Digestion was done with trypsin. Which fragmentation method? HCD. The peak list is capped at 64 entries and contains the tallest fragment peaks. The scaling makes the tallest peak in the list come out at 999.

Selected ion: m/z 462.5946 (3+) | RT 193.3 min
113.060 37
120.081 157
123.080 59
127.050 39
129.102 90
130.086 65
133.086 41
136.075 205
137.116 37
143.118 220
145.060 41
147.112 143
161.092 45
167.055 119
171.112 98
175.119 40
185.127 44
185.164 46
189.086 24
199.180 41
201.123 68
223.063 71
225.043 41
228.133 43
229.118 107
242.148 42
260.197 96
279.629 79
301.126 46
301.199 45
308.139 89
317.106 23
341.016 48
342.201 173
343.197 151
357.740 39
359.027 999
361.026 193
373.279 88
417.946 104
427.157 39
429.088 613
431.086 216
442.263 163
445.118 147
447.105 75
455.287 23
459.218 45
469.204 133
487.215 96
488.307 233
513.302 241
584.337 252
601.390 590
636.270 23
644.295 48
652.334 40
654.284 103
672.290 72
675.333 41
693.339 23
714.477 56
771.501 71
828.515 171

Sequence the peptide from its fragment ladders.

Precursor record: m/z 462.5946 | charge 3+ | neutral mass 1384.762 Da.

For the y series, read from the C-terminus and start from water plus a proton (19.018):
y1 147.112: +128.094 = K
y2 260.197: +113.085 = L/I
y3 373.279: +113.082 = L/I
y4 488.307: +115.028 = D
y5 601.390: +113.083 = L/I
y6 714.477: +113.087 = L/I
y7 771.501: +57.024 = G
y8 828.515: +57.014 = G
The whole peptide (MH+) lies 557.25 above the last y ion, matching a stretch that the mass alone does not identify

Stepping through the b ions from the N-terminus, beginning from a proton (1.007):
b2 171.112: +170.105 = a mass that would fit A + V, or G + L/I
b? 487.215: +316.103 = a stretch that the mass alone does not identify
b? 672.290: +185.075 = a mass that would fit A + N, or G + Q

Given the precursor mass, the b ion at 487.215 and the y ion at 828.515 break bonds that are 71.05 apart: A

The steps fix [170.105][316.103]AGGLLDLLK, where a mass stands for residues that they leave open. L = Leu or Ile.

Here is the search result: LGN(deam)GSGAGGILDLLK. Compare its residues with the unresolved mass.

- LG: calculated 170.106, observed 170.105
- N(deam)GSG: calculated 316.102, observed 316.103
Whole peptide: calculated 1384.756 Da, measured 1384.762.

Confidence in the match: 99%
Fragment ions: y5 601.390, y11-H2O(2+) 513.302, y4 488.307, a2 143.118, int ILD 342.201, y8 828.515, y1 147.112, b6-H2O 469.204, b9-H2O 654.284, b2 171.112, b6 487.215, y2 260.197, y1-H2O 129.102, y3 373.279, b9 672.290, y7 771.501, y1-NH3 130.086, y6 714.477, a9 644.295, a6 459.218, y5(2+) 301.199, int GGI 228.133, y6(2+) 357.740, int ILDL 455.287, int GN(deam)GS 317.106